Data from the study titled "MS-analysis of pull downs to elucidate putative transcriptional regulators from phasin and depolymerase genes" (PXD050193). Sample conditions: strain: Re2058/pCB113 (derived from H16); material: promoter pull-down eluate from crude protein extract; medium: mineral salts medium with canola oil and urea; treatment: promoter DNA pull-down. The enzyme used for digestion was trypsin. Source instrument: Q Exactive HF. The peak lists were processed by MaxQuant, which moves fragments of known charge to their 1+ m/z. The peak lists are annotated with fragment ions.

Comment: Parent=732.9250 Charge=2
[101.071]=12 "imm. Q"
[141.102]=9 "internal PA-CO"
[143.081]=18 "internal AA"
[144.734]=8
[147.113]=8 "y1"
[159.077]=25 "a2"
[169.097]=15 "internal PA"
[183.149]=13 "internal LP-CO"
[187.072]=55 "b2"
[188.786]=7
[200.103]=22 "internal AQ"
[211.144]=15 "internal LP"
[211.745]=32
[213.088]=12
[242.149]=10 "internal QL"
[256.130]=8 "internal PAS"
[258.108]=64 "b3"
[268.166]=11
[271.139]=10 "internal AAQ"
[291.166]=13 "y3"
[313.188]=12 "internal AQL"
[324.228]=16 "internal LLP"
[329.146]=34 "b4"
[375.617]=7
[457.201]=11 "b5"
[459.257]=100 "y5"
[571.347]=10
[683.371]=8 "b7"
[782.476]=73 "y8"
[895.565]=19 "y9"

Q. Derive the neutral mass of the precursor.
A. It comes to 1463.835 Da, via (m/z − 1.00728) × 2.

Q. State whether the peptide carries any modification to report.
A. No, none.

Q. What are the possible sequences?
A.
  DAAAQLLPILPASGK, confident